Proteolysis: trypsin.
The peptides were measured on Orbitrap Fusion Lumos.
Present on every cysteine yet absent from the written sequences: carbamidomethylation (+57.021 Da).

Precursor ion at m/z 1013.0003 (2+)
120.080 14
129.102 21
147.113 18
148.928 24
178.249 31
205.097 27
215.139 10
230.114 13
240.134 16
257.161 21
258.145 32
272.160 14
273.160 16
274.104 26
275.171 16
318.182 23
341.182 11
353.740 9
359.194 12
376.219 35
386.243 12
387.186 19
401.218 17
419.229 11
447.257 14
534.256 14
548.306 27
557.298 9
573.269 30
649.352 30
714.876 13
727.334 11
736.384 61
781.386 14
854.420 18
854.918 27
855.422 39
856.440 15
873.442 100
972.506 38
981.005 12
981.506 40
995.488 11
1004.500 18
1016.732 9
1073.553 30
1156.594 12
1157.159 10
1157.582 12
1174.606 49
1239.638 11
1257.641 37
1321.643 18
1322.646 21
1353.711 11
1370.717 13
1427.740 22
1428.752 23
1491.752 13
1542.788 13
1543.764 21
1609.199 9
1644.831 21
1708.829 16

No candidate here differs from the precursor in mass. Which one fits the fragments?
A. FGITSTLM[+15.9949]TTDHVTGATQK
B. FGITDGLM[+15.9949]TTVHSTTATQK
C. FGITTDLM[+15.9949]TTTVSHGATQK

B

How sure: confident
Peak labels: [(120.080, "imm. F"), (129.102, "y1-18"), (147.113, "y1"), (205.097, "b2"), (215.139, "internal IT"), (230.114, "internal TQ"), (257.161, "y2-18"), (258.145, "y2-17"), (272.160, "internal GIT"), (274.104, "internal TDG"), (275.171, "y2"), (318.182, "b3"), (359.194, "y3-17"), (376.219, "y3"), (387.186, "internal GITD"), (401.218, "b4-18"), (419.229, "b4"), (447.257, "y4"), (534.256, "b5"), (548.306, "y5"), (573.269, "b6-18"), (649.352, "y6"), (736.384, "y7"), (854.420, "y16^2"), (854.918, "y16^2 M+1"), (855.422, "y16^2 M+2"), (873.442, "y8"), (972.506, "y9"), (981.005, "precursor-64^2"), (1073.553, "y10"), (1156.594, "y11-18"), (1157.582, "y11-17"), (1174.606, "y11"), (1257.641, "y12-64"), (1321.643, "y12"), (1322.646, "y12 M+1"), (1491.752, "y14")]